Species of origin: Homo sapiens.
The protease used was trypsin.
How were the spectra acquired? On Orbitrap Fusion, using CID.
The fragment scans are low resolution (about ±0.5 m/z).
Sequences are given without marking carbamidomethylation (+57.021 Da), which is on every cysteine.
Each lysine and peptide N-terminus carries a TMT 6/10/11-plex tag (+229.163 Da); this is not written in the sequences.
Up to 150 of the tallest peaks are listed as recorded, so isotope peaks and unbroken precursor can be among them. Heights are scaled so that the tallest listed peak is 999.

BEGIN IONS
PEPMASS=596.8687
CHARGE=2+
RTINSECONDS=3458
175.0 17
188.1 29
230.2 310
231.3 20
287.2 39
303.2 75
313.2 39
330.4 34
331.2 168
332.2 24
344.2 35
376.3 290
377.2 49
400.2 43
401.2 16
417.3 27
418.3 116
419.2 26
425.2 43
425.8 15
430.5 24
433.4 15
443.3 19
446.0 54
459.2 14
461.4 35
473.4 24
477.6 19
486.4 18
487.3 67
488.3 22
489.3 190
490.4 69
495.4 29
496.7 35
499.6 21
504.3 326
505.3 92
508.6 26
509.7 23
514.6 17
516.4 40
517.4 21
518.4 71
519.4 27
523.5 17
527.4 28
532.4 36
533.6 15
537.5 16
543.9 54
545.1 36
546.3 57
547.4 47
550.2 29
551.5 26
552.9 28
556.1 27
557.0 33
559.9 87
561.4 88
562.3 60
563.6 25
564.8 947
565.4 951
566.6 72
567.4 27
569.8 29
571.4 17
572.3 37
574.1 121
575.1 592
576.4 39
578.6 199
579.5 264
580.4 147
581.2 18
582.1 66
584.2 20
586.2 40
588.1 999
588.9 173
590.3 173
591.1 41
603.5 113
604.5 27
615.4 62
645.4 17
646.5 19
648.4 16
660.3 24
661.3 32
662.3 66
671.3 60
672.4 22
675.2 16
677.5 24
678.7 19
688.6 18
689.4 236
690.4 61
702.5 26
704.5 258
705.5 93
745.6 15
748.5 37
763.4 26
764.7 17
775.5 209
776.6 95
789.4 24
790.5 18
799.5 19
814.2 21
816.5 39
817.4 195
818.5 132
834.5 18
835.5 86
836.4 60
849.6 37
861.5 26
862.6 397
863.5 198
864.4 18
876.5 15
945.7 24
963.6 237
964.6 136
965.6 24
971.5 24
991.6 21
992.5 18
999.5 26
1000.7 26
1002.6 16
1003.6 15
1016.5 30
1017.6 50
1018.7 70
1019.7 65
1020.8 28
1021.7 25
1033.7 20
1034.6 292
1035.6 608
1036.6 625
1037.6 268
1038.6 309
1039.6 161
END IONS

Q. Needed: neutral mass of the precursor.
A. 1191.723 Da, calculated as (m/z − 1.00728) × 2.

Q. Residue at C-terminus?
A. K, that is, lysine.

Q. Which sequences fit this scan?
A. TSATVQK [high, 99%]

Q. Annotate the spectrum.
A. a1 (303.2), b1 (331.2), y1 (376.3), y1 M+1 (377.2), b2-H2O (400.2), b2-H2O M+1 (401.2), b2 (418.3), b2 M+1 (419.2), a3 (461.4), y2-NH3 (487.3), y2-NH3 M+1 (488.3), b3 (489.3), b3 M+1 (490.4), y2 (504.3), y2 M+1 (505.3), b4-H2O (572.3), precursor-H2O(2+) (588.1), b4 (590.3), y3 (603.5), y3 M+1 (604.5), b5 (689.4), b5 M+1 (690.4), y4 (704.5), y4 M+1 (705.5), y5 (775.5), y5 M+1 (776.6), b6 (817.4), b6 M+1 (818.5), y6 (862.6), y6 M+1 (863.5)